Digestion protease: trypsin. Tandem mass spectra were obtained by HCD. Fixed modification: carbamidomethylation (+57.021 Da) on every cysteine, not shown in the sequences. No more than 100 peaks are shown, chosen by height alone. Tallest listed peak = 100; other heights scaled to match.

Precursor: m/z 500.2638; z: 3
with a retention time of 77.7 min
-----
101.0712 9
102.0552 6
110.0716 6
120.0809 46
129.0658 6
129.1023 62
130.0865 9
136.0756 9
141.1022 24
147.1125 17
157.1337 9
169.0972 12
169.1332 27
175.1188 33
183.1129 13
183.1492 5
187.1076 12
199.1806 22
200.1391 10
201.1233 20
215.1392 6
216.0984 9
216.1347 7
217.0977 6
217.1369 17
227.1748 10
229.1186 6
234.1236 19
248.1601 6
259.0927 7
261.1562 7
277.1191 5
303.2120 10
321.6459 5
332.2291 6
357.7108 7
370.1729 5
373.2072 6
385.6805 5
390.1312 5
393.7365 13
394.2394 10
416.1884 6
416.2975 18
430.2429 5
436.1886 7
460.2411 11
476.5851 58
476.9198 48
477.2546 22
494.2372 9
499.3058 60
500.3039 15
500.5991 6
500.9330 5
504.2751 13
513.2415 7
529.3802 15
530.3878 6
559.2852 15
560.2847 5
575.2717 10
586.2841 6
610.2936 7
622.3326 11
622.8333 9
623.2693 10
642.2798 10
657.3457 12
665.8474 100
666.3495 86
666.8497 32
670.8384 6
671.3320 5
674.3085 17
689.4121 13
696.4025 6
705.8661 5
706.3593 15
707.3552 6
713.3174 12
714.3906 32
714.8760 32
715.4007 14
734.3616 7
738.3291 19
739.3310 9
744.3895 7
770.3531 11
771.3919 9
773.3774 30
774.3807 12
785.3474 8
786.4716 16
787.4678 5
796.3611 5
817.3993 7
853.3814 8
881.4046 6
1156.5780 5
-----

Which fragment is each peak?
y1: 175.1188
y2: 303.2120
y3: 416.2975
y4: 529.3802
y5: 689.4121
y6: 786.4716
y6²⁺: 393.7365
y10²⁺: 622.3326
y11²⁺: 665.8474
y12³⁺: 476.5851
b2: 169.0972
b7: 713.3174
y3-NH3²⁺: 200.1391
y12-NH3²⁺: 705.8661
a2: 141.1022
int(SGRD): 416.1884
int(PSGRD): 513.2415
int(PSGRDE): 642.2798
imm E: 102.0552
y6²⁺ isotope: 394.2394
y12³⁺ isotope: 476.9198
y12³⁺ 2nd isotope: 477.2546
y4 isotope: 530.3878
y10²⁺ isotope: 622.8333
y11²⁺ isotope: 666.3495
y11²⁺ 2nd isotope: 666.8497
y6 isotope: 787.4678

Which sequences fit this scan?
APSGRDEPCLLKR
Certainty: 99%